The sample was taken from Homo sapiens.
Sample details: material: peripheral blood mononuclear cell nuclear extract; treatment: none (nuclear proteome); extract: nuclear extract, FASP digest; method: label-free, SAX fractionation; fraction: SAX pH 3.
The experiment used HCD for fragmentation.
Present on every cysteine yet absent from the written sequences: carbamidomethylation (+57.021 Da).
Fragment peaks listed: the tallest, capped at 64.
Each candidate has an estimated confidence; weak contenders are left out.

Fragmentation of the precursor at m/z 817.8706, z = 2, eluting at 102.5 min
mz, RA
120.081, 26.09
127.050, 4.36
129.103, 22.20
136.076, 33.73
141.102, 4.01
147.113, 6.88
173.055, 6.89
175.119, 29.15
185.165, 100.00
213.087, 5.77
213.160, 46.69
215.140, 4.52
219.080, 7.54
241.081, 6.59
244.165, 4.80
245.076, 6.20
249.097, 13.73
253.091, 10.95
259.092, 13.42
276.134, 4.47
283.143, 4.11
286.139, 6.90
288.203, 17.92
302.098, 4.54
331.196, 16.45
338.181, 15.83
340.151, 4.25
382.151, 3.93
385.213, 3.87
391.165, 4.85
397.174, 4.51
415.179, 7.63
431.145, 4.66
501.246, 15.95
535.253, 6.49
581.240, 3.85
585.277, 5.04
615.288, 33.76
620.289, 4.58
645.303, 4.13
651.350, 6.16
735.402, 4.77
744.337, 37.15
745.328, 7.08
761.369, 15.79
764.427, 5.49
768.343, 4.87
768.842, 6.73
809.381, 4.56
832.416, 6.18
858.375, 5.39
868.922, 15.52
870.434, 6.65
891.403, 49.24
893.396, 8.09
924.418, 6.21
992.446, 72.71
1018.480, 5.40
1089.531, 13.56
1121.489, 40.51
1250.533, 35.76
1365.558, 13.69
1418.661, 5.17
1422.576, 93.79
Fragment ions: y1 175.119; y2 338.181; y3 501.246; y4 615.288; y7 992.446; y8 1121.489; y9 1250.533; y10 1365.558; y11 1422.576; y12²⁺ 768.343; b2 213.160; b7 744.337; b8 891.403; a2 185.165; int(GD) 173.055; int(EE-H2O) 241.081; int(DE) 245.076; int(EE) 259.092; int(LGD) 286.139; int(GDE) 302.098; int(LGDE) 415.179; F immonium 120.081; Y immonium 136.076; y12²⁺ M+1 768.842
Proposed peptides:
- VLGDEETFENYYR | 99%
Chemical formula: C73H103N17O26
Theoretical neutral mass: 1633.7260 Da
Explained intensity: 71%
Bonds covered: 12 of 12
From protein: Exocyst complex component 6 (EXOC6, Q8TAG9)
Precursor neutral mass: 1633.727 Da